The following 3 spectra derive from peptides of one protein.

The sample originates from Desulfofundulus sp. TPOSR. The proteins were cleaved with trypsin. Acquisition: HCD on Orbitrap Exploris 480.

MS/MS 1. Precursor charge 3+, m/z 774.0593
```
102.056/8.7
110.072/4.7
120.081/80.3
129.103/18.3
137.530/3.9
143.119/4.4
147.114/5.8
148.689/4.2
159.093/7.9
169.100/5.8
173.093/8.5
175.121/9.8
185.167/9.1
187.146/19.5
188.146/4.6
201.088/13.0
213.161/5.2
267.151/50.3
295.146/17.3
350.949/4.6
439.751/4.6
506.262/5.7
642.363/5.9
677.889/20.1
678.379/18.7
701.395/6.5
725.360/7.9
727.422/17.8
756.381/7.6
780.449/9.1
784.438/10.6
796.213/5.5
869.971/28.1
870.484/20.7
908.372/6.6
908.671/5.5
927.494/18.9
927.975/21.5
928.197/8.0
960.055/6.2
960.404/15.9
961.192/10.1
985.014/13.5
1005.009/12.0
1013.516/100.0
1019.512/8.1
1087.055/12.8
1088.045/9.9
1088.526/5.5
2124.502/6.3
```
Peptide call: FFGDDGNNVAAEAMQLLPVRR (0.99)
Fragment annotation:
| m/z | ion |
|---|---|
| 175.121 | y1 |
| 642.363 | y11(2+) |
| 677.889 | y12(2+) |
| 727.422 | y13(2+) |
| 784.438 | y14(2+) |
| 869.971 | y16(2+) |
| 927.494 | y17(2+) |
| 985.014 | y18(2+) |
| 1013.516 | y19(2+) |
| 1087.055 | y20(2+) |
| 295.146 | b2 |
| 1005.009 | y19-NH3(2+) |
| 267.151 | a2 |
| 173.093 | AE-CO internal |
| 201.088 | AE internal |
| 102.056 | imm E |
| 120.081 | imm F |

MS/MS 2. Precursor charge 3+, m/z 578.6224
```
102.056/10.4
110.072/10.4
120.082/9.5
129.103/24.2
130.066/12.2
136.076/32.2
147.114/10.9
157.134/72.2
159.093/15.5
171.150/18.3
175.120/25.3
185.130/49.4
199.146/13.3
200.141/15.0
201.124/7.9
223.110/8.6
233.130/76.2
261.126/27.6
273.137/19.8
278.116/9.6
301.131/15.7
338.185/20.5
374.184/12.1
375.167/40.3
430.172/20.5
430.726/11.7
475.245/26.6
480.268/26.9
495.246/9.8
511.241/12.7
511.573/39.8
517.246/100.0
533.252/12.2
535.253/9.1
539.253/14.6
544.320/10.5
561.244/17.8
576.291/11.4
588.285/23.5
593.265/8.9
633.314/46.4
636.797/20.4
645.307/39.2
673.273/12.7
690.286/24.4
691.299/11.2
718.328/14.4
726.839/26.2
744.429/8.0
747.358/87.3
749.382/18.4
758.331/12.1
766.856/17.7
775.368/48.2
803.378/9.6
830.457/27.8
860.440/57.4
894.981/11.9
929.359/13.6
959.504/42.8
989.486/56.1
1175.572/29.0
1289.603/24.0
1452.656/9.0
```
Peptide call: IAPYNWEINGTHYR (0.99)
Fragment annotation:
| m/z | ion |
|---|---|
| 175.120 | y1 |
| 338.185 | y2 |
| 475.245 | y3 |
| 576.291 | y4 |
| 633.314 | y5 |
| 747.358 | y6 |
| 374.184 | y6(2+) |
| 860.440 | y7 |
| 430.726 | y7(2+) |
| 989.486 | y8 |
| 495.246 | y8(2+) |
| 1175.572 | y9 |
| 588.285 | y9(2+) |
| 1289.603 | y10 |
| 645.307 | y10(2+) |
| 1452.656 | y11 |
| 726.839 | y11(2+) |
| 775.368 | y12(2+) |
| 517.246 | y12(3+) |
| 185.130 | b2 |
| 636.797 | y10-NH3(2+) |
| 718.328 | y11-NH3(2+) |
| 766.856 | y12-NH3(2+) |
| 157.134 | a2 |
| 233.130 | PY-CO internal |
| 261.126 | PY internal |
| 273.137 | NW-CO internal |
| 278.116 | YN internal |
| 301.131 | NW internal |
| 375.167 | PYN internal |
| 430.172 | NWE internal |
| 803.378 | PYNWEI internal |
| 102.056 | imm E |
| 110.072 | imm H |
| 136.076 | imm Y |
| 159.093 | imm W |

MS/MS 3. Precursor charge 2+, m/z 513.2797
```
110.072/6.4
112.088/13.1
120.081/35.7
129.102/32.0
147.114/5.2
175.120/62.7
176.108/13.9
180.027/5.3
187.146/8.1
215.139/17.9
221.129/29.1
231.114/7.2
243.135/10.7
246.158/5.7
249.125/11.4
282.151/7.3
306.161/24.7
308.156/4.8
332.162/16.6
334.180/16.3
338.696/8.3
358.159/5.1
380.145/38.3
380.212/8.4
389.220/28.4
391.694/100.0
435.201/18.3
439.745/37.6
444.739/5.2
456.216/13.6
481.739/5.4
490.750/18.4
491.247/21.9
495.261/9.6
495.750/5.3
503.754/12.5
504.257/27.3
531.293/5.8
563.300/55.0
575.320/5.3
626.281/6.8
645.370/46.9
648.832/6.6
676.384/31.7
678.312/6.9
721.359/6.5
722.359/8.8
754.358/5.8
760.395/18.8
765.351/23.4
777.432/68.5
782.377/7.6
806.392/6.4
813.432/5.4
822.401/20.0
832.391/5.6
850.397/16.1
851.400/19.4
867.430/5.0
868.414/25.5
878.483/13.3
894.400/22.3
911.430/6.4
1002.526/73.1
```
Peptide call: FTTIKEMR (0.99)
Fragment annotation:
| m/z | ion |
|---|---|
| 175.120 | y1 |
| 306.161 | y2 |
| 435.201 | y3 |
| 563.300 | y4 |
| 282.151 | y4(2+) |
| 676.384 | y5 |
| 338.696 | y5(2+) |
| 777.432 | y6 |
| 389.220 | y6(2+) |
| 878.483 | y7 |
| 439.745 | y7(2+) |
| 249.125 | b2 |
| 380.212 | y6-H2O(2+) |
| 231.114 | b2-H2O |
| 332.162 | b3-H2O |
| 221.129 | a2 |
| 112.088 | imm R-NH3 |
| 120.081 | imm F |

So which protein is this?
Serine/threonine protein kinase (SAMN02745219_01084, A0A1M6E0S9, Desulfofundulus thermosubterraneus).